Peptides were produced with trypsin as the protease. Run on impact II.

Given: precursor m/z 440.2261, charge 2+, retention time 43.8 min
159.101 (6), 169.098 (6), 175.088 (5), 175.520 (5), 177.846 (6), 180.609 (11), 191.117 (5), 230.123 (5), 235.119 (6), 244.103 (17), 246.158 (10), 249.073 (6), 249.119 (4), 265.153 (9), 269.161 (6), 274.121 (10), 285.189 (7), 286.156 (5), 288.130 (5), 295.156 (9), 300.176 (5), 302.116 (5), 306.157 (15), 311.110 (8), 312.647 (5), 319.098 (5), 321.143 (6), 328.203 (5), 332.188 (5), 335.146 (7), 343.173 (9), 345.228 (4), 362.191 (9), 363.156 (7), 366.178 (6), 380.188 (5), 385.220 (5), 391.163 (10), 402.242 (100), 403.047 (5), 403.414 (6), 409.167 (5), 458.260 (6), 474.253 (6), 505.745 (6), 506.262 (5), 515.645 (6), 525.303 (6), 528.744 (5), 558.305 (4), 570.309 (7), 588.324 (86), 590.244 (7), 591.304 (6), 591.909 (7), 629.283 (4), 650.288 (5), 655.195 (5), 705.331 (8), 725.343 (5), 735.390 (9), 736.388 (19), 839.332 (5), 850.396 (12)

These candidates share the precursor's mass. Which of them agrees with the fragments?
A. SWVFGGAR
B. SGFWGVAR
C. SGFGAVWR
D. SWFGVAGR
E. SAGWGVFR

B: SGFWGVAR.

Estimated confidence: 99%
Annotated peaks:
m/z 246.16: y2
m/z 345.23: y3
m/z 402.24: y4
m/z 588.32: y5
m/z 735.39: y6
m/z 705.33: b7
m/z 328.20: y3-NH3
m/z 385.22: y4-NH3
m/z 286.16: y5-NH3++
m/z 274.12: b3-H2O
m/z 343.17: internal WGV